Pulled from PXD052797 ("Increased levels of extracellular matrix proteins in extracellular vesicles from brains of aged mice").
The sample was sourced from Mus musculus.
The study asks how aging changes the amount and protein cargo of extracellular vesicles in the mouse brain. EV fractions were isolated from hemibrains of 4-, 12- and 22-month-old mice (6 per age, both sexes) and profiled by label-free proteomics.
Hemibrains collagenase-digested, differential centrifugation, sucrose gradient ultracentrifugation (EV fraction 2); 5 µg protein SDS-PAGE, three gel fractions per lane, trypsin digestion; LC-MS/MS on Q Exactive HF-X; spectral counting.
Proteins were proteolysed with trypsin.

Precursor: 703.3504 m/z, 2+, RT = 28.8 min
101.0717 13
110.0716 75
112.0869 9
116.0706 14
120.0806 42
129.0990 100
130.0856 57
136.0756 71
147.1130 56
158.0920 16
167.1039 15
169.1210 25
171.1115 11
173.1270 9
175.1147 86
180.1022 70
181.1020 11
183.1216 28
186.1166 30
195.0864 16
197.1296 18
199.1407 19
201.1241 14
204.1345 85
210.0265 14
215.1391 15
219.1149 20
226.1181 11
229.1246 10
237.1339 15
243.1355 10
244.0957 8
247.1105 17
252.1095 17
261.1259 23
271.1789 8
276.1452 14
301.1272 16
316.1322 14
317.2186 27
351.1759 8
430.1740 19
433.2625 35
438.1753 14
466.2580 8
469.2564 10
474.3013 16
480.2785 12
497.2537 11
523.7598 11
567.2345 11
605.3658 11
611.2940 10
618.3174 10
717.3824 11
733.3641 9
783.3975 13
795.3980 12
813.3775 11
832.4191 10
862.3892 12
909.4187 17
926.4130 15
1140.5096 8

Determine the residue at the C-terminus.
Lysine, symbol K.

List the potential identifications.
LM(ox)VHNWEYLGK
Probability: 0.99
Close rivals: none in contention

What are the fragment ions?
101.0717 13 ?
110.0716 75 immonium H
112.0869 9 ?
116.0706 14 ?
120.0806 42 ?
129.0990 100 ?
130.0856 57 y1-NH3
136.0756 71 immonium Y
147.1130 56 y1
158.0920 16 ?
167.1039 15 ?
169.1210 25 ?
171.1115 11 ?
173.1270 9 ?
175.1147 86 ?
180.1022 70 ?
181.1020 11 ?
183.1216 28 ?
186.1166 30 ?
195.0864 16 ?
197.1296 18 b2-CH4SO
199.1407 19 ?
201.1241 14 ?
204.1345 85 y2
210.0265 14 ?
215.1391 15 ?
219.1149 20 ?
226.1181 11 ?
229.1246 10 ?
237.1339 15 ?
243.1355 10 ?
244.0957 8 ?
247.1105 17 ?
252.1095 17 ?
261.1259 23 b2
271.1789 8 ?
276.1452 14 ?
301.1272 16 ?
316.1322 14 ?
317.2186 27 y3
351.1759 8 internal VHN
430.1740 19 internal NWE
433.2625 35 ?
438.1753 14 ?
466.2580 8 ?
469.2564 10 a4
474.3013 16 ?
480.2785 12 y4
497.2537 11 b4
523.7598 11 y8²⁺
567.2345 11 ?
605.3658 11 ?
611.2940 10 b5
618.3174 10 ?
717.3824 11 ?
733.3641 9 ?
783.3975 13 ?
795.3980 12 y6
813.3775 11 ?
832.4191 10 ?
862.3892 12 ?
909.4187 17 ?
926.4130 15 b7
1140.5096 8 ?

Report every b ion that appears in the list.
b2, b4, b5 and b7.

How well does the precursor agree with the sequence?
The m/z should be 703.3503 in theory, so the error is +0.2 ppm.